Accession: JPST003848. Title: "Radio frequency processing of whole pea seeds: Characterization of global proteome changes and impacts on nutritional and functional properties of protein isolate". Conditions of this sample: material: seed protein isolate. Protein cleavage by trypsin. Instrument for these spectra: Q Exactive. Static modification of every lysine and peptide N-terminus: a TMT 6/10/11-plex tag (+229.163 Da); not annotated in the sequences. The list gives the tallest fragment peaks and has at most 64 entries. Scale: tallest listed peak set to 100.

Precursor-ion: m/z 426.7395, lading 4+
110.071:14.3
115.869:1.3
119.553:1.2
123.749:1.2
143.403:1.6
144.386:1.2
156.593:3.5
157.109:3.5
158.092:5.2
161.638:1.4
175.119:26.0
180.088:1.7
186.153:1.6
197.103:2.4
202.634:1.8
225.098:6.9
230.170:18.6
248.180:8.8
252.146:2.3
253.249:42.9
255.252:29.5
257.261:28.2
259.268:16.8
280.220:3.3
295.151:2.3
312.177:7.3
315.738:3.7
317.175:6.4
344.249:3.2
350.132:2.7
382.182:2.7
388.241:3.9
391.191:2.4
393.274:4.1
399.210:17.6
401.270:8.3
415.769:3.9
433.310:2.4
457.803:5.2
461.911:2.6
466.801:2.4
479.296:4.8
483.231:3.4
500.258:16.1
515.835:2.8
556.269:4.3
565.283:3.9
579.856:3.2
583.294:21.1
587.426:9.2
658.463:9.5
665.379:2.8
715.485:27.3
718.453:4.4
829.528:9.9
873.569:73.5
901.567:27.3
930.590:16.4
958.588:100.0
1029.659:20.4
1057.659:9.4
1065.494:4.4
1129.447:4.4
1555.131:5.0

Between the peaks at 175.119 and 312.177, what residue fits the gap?
The difference is 137.058, which corresponds to histidine (H), residue mass 137.059.

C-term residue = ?
Arginine [R].

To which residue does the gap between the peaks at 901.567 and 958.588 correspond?
The observed gap, 57.021, agrees with the residue mass of glycine (G), 57.021.

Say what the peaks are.
* 175.12 = y1
* 312.18 = y2
* 156.59 = y2++
* 399.21 = y3
* 500.26 = y4
* 587.43 = b1
* 658.46 = b2
* 715.49 = b3
* 901.57 = b4
* 958.59 = b5
* 1057.66 = b6
* 157.11 = y1-H2O
* 158.09 = y1-NH3
* 295.15 = y2-NH3
* 382.18 = y3-NH3
* 483.23 = y4-NH3
* 583.29 = y5-CH4SO
* 873.57 = a4
* 930.59 = a5
* 1029.66 = a6
* 197.10 = int(SH-CO)
* 225.10 = int(SH)
* 110.07 = immonium H
* 230.17 = tag ion

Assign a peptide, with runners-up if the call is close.
- KAGWGVM[+15.9949]TSHR: secure